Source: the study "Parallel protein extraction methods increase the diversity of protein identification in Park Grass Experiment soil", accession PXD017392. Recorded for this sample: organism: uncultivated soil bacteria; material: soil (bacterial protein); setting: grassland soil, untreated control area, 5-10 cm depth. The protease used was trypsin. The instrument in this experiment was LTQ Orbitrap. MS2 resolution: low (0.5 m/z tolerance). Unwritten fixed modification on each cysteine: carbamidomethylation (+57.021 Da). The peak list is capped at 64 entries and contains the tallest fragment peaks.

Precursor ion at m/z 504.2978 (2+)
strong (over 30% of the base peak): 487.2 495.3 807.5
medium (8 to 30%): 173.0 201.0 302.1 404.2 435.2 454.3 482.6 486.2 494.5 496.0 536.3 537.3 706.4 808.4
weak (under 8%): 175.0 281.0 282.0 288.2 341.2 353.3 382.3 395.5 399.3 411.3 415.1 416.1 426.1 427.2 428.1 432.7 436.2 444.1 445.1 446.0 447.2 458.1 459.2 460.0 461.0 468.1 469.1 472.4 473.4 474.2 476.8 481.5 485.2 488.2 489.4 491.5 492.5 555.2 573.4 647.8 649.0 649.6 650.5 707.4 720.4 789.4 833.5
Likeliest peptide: SITGLTFIR
Match confidence: 0.99
Mods: none
Molecular formula: C46H78N12O13
Bond coverage: 6 of 8
Neutral mass: 1006.581 Da
Fragment annotation: 175.0: y1 +R | 288.2: y2 +I | 435.2: y3 +F | 536.3: y4 +T | 706.4: y6 +GL | 807.5: y7 +T | 404.2: y7 2+ | 201.0: b2 +SI | 302.1: b3 +T | 472.4: b5 +GL | 573.4: b6 +T | 720.4: b7 +F | 833.5: b8 +I | 789.4: y7-H2O | 341.2: b4-H2O | 454.3: b5-H2O | 555.2: b6-H2O | 173.0: a2 | 495.3: precursor-H2O 2+ | 436.2: y3 iso1 | 537.3: y4 iso1 | 707.4: y6 iso1 | 808.4: y7 iso1